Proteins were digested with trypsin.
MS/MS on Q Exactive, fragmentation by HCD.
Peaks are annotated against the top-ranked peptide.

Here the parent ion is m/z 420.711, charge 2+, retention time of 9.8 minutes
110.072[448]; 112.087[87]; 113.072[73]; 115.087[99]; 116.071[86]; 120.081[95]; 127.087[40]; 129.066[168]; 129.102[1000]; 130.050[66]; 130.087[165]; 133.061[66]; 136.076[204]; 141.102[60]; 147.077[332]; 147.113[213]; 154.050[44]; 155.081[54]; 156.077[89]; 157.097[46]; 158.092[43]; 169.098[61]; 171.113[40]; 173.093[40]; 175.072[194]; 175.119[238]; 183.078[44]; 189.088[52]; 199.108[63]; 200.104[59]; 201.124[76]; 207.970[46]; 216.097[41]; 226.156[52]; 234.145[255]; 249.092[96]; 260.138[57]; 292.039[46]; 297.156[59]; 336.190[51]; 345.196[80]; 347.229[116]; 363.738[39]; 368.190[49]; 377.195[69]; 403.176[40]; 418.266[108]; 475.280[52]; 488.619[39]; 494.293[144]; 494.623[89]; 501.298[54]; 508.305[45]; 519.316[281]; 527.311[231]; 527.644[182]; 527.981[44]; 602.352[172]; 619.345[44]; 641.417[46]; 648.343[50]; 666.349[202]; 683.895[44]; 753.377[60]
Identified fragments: 129.102 -> y(1)-H2O, 130.087 -> y(1)-NH3, 147.077 -> a(2), 147.113 -> y(1), 175.072 -> b(2), 201.124 -> y(4)-NH3++, 234.145 -> y(2), 345.196 -> y(7)-CH4SO++, 347.229 -> y(3), 368.190 -> y(7)-H2O++, 377.195 -> y(7)++, 418.266 -> y(4), 519.316 -> y(5), 602.352 -> y(6)-CH4SO, 648.343 -> y(6)-H2O, 666.349 -> y(6), 753.377 -> y(7)
Best hit: SSM[Oxidation]TALSK
Chance of being right: 0.99
Formula: C33H61N9O14S | Theoretical neutral mass: 839.4059 Da | Bonds covered: 7 of 7 | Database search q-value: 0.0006 | Protein: Elongation factor 2 (BJF96_g2398, A0A2J8CTE7) | Measured neutral mass: 839.407 Da | Residues whose order the peaks leave open: none